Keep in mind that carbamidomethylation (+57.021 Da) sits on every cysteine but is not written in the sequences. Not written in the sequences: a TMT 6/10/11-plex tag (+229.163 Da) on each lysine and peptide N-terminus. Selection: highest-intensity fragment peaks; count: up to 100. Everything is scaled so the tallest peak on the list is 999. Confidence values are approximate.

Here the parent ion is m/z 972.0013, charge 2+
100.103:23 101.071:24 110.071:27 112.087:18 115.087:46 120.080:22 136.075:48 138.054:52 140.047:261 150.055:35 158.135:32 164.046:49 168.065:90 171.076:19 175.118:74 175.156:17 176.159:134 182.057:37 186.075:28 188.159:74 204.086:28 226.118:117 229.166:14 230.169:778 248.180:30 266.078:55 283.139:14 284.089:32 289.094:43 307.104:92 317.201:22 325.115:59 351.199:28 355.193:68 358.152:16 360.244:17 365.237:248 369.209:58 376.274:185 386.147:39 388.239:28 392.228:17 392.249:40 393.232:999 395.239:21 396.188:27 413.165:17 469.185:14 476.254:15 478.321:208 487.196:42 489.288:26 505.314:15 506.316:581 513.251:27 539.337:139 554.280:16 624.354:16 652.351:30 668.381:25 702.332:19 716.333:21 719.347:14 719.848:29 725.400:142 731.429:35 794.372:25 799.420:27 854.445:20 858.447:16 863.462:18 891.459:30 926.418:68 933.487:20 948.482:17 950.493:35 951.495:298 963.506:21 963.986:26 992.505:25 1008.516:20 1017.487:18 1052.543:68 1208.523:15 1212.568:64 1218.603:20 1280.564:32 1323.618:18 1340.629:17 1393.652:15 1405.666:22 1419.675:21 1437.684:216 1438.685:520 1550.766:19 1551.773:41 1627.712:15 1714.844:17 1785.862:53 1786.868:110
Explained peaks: Q immonium 101.071, Y immonium 136.075, int(PQ) 226.118, whole tag 230.169, int(QC) 289.094, a1 365.237, y1 376.274, int(PQC) 386.147, b1 393.232, int(PEGE) 413.165, y6^2+ 476.254, a2 478.321, int(PQCT) 487.196, b2 506.316, y2 539.337, y3 668.381, y10^2+ 719.347, y4 725.400, b4 731.429, y5 854.445, a5 863.462, b5 891.459, y6-18 933.487, y6 951.495, b6 992.505, y7 1052.543, y8 1212.568, b8 1218.603, y9 1340.629, y10-18 1419.675, y10 1437.684, y11 1550.766
Putative IDs:
1. YIPQCTPEGEYK [99%]
PTMs: only the fixed ones
Error: -1.6 ppm
Explained intensity: 60%
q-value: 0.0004
Source protein: Thyroglobulin type-1 domain-containing protein (NEMVEDRAFT_v1g111823, A7SB04)
Location: 7-18

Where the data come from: The sample comes from Nematostella vectensis. Sample conditions: material: decellularized mesoglea (extracellular matrix). Proteins were proteolysed with trypsin. The instrument was Q Exactive.